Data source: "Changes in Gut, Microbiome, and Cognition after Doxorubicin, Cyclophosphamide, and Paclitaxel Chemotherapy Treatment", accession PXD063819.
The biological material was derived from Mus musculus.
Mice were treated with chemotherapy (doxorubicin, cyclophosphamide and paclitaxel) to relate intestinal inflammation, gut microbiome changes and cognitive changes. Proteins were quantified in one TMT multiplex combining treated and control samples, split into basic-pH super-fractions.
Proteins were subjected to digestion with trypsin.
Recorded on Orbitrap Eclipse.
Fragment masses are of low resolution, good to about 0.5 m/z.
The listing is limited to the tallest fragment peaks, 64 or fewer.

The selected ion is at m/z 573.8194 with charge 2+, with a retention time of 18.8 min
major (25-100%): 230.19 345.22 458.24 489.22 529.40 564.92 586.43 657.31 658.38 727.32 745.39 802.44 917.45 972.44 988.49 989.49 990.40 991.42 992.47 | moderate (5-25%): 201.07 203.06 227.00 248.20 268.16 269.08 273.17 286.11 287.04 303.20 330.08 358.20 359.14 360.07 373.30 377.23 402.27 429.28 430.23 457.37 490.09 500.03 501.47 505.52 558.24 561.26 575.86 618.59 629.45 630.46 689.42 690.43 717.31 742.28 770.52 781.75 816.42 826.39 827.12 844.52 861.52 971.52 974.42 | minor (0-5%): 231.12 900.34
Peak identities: 286.11: y2-NH3, 303.20: y2, 345.22: b1, 402.27: y3, 430.23: a2, 458.24: b2, 489.22: y4, 490.09: y4 iso1, 501.47: a3, 529.40: b3, 564.92: prec-H2O 2+, 630.46: a4, 658.38: b4, 689.42: y6, 690.43: y6 iso1, 717.31: a5, 727.32: b5-H2O, 745.39: b5, 802.44: y7, 826.39: b6-H2O, 844.52: b6, 972.44: b7
Proposed sequence: (+229.16)-DLAESVQR (confidence 99%)
Modifications: a TMT 6/10/11-plex tag on the N-terminus
Molecular formula: C45[13C]4H84N13[15N]O17
Theoretical neutral mass: 1145.6243 Da
Error: -0.1 ppm
Explained intensity: 44%
Measured neutral mass: 1145.624 Da
Residues whose order the peaks leave open: none